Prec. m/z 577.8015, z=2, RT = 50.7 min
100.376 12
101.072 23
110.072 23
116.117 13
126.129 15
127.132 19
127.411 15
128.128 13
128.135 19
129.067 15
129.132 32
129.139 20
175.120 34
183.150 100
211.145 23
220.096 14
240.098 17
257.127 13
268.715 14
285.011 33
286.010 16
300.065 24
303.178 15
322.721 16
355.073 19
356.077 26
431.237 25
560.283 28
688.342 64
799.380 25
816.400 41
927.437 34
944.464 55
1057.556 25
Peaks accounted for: [(175.12, "y1 +R"), (303.18, "y2 +Q"), (431.24, "y3 +Q"), (560.28, "y4 +E"), (688.34, "y6 +GA"), (816.40, "y7 +Q"), (944.46, "y8 +Q"), (1057.56, "y9 +L"), (211.15, "b2 +PL"), (799.38, "y7-NH3"), (927.44, "y8-NH3"), (183.15, "a2"), (129.07, "int(GA)"), (257.13, "int(QQ)"), (101.07, "immonium Q")]
Candidate: PLQQGAEQQR (firm, 99%)
Modified residues: none | Molecular formula: C47H79N17O17 | Calculated mass: 1153.5840 Da | Intensity explained: 59% | From protein: Protein transport protein Sec31A (Sec31a, Q3UPL0) | Protein positions: 413-422 | Neutral mass: 1153.588 Da | Peptide ends: one end was not made by the enzyme

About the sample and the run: The sample comes from Mus musculus. Sample details: material: medial prefrontal cortex. Protease for the digest: trypsin. MS used: Orbitrap Fusion Lumos.